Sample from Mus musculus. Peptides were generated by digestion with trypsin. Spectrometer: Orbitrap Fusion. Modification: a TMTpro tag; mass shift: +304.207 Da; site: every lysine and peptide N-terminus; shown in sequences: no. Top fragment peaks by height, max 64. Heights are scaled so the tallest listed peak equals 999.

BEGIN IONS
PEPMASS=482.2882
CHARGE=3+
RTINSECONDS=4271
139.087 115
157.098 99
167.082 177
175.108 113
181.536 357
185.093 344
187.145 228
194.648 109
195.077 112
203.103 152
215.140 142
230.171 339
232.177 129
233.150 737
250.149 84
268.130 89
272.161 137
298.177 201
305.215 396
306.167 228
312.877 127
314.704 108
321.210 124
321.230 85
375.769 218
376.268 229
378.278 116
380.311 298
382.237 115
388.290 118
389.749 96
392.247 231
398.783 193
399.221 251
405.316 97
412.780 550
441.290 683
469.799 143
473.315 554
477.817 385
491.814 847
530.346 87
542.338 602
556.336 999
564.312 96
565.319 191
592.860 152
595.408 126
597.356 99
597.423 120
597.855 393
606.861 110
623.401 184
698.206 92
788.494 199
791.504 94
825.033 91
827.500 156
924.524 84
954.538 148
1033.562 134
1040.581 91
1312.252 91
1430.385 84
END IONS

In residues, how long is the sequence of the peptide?
Number of residues: 8.

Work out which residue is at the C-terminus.
L/I = leucine or isoleucine.

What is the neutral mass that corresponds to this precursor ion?
It is 1443.843 Da, since (m/z − 1.00728) × 3 gives that value.

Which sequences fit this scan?
#1 SKGTETTL, 0.99

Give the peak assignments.
556.336 b5++
491.814 b4++
233.150 y2
441.290 b3++
412.780 b2++
305.215 whole tag
597.855 b6-H2O++
392.247 b1
215.140 y2-H2O
606.861 b6++